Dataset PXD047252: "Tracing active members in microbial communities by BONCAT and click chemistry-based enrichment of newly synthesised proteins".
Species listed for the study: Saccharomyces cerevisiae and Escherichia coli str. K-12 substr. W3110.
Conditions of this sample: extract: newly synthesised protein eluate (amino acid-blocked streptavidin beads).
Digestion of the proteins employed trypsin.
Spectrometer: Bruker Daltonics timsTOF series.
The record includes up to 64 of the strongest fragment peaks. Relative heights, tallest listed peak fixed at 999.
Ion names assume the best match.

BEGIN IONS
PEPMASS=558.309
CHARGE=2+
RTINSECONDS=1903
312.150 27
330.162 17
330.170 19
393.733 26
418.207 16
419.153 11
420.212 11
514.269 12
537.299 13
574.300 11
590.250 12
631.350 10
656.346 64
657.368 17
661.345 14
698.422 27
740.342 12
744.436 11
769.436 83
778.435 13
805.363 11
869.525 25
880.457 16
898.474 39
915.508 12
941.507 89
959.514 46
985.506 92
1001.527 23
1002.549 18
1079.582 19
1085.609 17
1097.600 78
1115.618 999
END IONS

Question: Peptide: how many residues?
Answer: The peptide is 9 residues long.

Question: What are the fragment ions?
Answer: 418.207 (y3 +QDR) | 574.300 (y4 +R) | 393.733 (y6^2+ +LV) | 915.508 (y7 +E) | 1002.549 (y8 +S) | 330.170 (b3 +LSE) | 698.422 (b6 +LVR) | 941.507 (b8 +QD) | 656.346 (y5-NH3) | 769.436 (y6-NH3) | 898.474 (y7-NH3) | 985.506 (y8-NH3) | 312.150 (b3-H2O) | 1115.618 (p)

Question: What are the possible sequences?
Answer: LSELVRQDR
Certainty: very strong, 99%
Lower-ranked matches: n/a

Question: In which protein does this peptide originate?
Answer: Large ribosomal subunit protein uL4 (rplD, P60725, Escherichia coli), residues 109 to 117.

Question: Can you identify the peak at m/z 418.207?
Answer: The peak at m/z 418.207 is y3: the last 3 residues (QDR), charge 1+.